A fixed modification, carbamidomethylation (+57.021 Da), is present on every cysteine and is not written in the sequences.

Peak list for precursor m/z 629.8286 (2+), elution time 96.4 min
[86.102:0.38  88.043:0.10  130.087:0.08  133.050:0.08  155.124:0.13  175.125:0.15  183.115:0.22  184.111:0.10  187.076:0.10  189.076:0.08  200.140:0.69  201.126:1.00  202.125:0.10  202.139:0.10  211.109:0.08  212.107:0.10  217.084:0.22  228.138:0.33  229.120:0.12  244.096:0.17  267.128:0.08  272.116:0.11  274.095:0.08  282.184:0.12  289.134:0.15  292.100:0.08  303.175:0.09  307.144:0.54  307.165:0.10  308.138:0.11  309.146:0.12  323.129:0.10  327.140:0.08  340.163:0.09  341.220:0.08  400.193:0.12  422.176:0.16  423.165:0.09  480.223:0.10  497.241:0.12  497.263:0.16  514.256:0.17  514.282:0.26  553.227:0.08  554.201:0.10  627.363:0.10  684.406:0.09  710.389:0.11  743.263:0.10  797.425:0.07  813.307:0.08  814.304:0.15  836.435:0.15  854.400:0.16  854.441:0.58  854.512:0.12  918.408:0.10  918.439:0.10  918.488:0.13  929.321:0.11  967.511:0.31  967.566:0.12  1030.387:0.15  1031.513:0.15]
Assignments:
200.140	a2
211.109	b2-NH3
228.138	b2
292.100	GSM(ox) internal
303.175	y2
340.163	PNQ internal
341.220	b3
400.193	y3-NH3
497.241	y4-NH3
514.282	y4
627.363	y5
918.439	y8
1031.513	y9
Top hit: NLIGSM(ox)LPNQR 0.99
Molecular formula: C52H91N17O17S | Matched intensity: 22% | Backbone bonds with an ion: 5 of 10 | Observed mass: 1257.643 Da

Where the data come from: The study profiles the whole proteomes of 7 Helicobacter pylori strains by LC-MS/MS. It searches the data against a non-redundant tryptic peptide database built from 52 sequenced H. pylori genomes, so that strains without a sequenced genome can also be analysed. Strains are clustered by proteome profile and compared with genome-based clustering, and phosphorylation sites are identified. Conditions of this sample: organism: Helicobacter pylori. The sample was digested using trypsin.